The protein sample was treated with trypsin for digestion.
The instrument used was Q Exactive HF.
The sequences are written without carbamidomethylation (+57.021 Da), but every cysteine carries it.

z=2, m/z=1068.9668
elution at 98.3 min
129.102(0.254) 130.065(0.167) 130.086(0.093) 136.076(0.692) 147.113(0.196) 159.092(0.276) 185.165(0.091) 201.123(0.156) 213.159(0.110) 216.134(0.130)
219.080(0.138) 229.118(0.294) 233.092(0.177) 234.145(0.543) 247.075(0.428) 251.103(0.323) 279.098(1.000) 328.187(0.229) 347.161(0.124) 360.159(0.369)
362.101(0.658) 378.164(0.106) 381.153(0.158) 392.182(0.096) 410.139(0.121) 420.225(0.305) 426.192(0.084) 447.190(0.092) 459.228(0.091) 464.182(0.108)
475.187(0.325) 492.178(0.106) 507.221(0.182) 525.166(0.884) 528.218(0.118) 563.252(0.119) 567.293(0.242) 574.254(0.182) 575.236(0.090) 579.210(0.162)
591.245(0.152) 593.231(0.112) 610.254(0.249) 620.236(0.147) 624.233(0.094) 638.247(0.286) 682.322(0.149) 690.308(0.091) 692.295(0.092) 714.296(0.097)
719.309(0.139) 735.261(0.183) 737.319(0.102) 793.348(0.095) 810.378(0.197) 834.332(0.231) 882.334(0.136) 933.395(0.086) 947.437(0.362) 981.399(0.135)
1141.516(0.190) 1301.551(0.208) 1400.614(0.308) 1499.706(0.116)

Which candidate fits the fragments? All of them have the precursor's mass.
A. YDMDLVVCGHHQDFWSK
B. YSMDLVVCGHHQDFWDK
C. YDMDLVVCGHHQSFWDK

It's A: YDMDLVVCGHHQDFWSK. Matches among the b and y ions: 15 for A, 3 for B and 13 for C.

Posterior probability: 0.99
Peak labels:
129.102	y1-H2O
130.086	y1-NH3
136.076	Y immonium
147.113	y1
159.092	W immonium
185.165	int LV-CO
201.123	int DL-CO
213.159	int LV
216.134	y2-H2O
219.080	int DM-CO
229.118	int DL
234.145	y2
247.075	int DM
251.103	a2
279.098	b2
328.187	int DLV
360.159	int MDL
362.101	int DMD
381.153	int HQD
410.139	b3
420.225	y3
459.228	int MDLV
475.187	int DMDL
492.178	int CGHH
525.166	b4
528.218	int HQDF
567.293	y4
610.254	a5
620.236	b5-H2O
638.247	b5
682.322	y5
692.295	y11-NH3(2+)
719.309	b6-H2O
737.319	b6
793.348	y6-NH3
810.378	y6
947.437	y7
1141.516	y9
1301.551	y10
1400.614	y11